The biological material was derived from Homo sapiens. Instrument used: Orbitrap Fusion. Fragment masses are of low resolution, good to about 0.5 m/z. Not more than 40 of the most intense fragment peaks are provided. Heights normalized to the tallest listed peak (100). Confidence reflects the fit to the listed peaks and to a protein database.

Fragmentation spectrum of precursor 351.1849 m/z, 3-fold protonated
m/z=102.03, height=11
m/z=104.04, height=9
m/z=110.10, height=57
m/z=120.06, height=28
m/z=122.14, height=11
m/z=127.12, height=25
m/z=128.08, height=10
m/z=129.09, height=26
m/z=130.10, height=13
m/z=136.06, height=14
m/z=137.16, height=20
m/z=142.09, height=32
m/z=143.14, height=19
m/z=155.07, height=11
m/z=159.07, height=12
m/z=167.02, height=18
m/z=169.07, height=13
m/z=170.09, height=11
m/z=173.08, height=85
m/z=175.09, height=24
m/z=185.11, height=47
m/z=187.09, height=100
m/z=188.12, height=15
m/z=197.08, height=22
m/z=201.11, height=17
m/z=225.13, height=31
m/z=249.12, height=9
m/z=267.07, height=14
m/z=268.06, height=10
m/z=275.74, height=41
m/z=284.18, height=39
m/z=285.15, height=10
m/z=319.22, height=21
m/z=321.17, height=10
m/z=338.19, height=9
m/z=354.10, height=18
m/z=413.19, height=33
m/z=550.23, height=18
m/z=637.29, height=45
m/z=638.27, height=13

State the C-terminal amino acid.
R (arginine).

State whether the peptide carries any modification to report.
Yes, the peptide is modified: a heavy SILAC label on R9.

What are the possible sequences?
DVSLSHEVR[Label:13C(6)15N(4)]
Probability correct: 99%

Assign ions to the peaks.
187.09: a2; 110.10: imm(H); 185.11: y1; 637.29: y5; 275.74: y4(2+); 284.18: y2; 413.19: y3; 197.08: b2-18; 319.22: y5(2+); 550.23: y4; 638.27: y5 13C

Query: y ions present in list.
y1, y2, y3, y4 and y5.